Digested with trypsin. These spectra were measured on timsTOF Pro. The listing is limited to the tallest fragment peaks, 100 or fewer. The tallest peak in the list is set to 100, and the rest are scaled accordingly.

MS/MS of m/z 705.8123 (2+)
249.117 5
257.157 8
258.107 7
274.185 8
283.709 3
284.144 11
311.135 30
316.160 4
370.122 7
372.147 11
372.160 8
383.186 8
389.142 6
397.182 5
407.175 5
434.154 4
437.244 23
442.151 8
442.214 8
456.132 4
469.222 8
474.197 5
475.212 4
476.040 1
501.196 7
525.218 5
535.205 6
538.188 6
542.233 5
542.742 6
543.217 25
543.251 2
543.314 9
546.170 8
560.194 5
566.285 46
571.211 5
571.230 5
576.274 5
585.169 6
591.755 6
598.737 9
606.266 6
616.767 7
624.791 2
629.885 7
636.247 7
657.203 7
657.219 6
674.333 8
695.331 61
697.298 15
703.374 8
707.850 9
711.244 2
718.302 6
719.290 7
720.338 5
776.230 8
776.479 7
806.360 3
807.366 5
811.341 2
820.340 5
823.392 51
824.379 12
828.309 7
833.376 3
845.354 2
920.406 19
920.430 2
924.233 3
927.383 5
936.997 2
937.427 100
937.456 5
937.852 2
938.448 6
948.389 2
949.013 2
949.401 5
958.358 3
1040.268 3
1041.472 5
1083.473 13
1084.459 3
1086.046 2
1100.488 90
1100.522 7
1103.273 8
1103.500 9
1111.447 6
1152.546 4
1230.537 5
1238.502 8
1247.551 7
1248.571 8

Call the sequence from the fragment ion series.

The neutral mass of the precursor (m/z 705.8123, 2+) is 1409.610 Da.

y ions: C-terminus first, starting mass water plus a proton (19.018):
y2 274.185: +255.167 = possibly R + V (order not shown)
y3 437.244: +163.059 = Y
y4 566.285: +129.041 = E
y5 695.331: +129.046 = E
y6 823.392: +128.061 = Q
y7 937.427: +114.035 = N
y8 1100.488: +163.061 = Y
y9 1247.551: +147.063 = F
Last y -> MH+ (whole peptide): 163.07 = Y

b ladder from the N-terminus, baseline proton = 1.007:
b2 311.135: +310.128 = possibly F + Y (order not shown)
b3 474.197: +163.062 = Y
b 845.354: +371.157 = residues not identified by this step

These steps get as far as YFYNQEEY[255.167 Da], leaving the gaps open.

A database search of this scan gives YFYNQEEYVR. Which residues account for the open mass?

The gap of 255.167 is VR, calculated 255.170.
The peptide's calculated mass is 1409.625 Da.

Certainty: firm, 99%
Annotated peaks: 257.157 [y2-NH3], 258.107 [int QE], 274.185 [y2], 311.135 [b2], 372.147 [int NQE], 437.244 [y3], 469.222 [y7++], 474.197 [b3], 535.205 [int YNQE], 542.233 [y8-NH3++], 566.285 [y4], 571.211 [b4-NH3], 695.331 [y5], 697.298 [precursor-NH3++], 806.360 [y6-NH3], 823.392 [y6], 828.309 [b6-NH3], 845.354 [b6], 920.406 [y7-NH3], 937.427 [y7], 1083.473 [y8-NH3], 1100.488 [y8], 1230.537 [y9-NH3], 1247.551 [y9]